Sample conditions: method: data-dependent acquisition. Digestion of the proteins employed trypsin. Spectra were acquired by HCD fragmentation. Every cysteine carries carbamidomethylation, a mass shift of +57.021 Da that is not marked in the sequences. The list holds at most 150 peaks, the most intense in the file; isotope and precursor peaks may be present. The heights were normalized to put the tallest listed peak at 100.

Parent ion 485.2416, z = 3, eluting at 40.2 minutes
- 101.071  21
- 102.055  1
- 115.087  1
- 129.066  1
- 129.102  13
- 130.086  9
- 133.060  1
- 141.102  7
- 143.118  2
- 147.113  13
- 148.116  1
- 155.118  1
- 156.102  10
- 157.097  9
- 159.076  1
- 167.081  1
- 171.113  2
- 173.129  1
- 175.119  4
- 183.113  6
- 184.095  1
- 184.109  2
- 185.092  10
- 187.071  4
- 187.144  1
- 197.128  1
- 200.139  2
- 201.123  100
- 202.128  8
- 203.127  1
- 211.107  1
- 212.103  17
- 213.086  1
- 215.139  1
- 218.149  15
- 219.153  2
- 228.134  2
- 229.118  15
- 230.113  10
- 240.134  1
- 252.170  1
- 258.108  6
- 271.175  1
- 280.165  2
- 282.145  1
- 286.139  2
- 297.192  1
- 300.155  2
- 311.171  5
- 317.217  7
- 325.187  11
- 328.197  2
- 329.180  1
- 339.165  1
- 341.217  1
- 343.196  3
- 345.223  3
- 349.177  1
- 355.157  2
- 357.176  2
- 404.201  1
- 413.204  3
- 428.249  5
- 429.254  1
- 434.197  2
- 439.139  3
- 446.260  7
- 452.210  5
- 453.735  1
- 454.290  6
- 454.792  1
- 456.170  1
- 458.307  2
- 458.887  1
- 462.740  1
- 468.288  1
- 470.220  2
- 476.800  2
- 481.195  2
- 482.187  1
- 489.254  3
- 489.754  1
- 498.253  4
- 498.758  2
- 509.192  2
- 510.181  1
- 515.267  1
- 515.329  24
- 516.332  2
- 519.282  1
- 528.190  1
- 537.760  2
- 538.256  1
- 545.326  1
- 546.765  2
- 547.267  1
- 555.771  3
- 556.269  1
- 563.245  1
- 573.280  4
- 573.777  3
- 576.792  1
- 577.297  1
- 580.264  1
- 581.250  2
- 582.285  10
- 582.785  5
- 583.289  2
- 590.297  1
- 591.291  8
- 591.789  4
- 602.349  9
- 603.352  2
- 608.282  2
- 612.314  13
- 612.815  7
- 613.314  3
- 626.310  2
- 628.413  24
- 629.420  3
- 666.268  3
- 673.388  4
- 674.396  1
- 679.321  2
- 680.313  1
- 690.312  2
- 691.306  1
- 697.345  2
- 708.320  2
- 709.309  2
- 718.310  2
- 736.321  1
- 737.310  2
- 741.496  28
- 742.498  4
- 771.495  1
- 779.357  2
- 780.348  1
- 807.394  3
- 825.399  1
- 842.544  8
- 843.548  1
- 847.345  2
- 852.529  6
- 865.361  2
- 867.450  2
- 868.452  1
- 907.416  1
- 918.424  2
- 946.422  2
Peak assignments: 147.113 y1; 218.149 y2; 317.217 y3; 446.260 y4; 545.326 y5; 602.349 y6; 673.388 y7; 229.118 b2; 300.155 b3; 439.139 b4; 510.181 b5; 129.102 y1-H2O; 130.086 y1-NH3; 200.139 y2-H2O; 428.249 y4-H2O; 211.107 b2-H2O; 282.145 b3-H2O; 201.123 a2; 228.134 int(AGV); 286.139 int(GVE); 343.196 int(AVTA); 357.176 int(AGVE); 102.055 imm E; 148.116 y1 M+1; 202.128 a2 M+1; 219.153 y2 M+1; 429.254 y4-H2O M+1; 603.352 y6 M+1; 674.396 y7 M+1
Candidate: DIADAVTAAGVEVAK and an aluminium ion in place of three protons (+23.958 Da), position not fixed by the fragments (90%)
Neutral mass: 1452.703 Da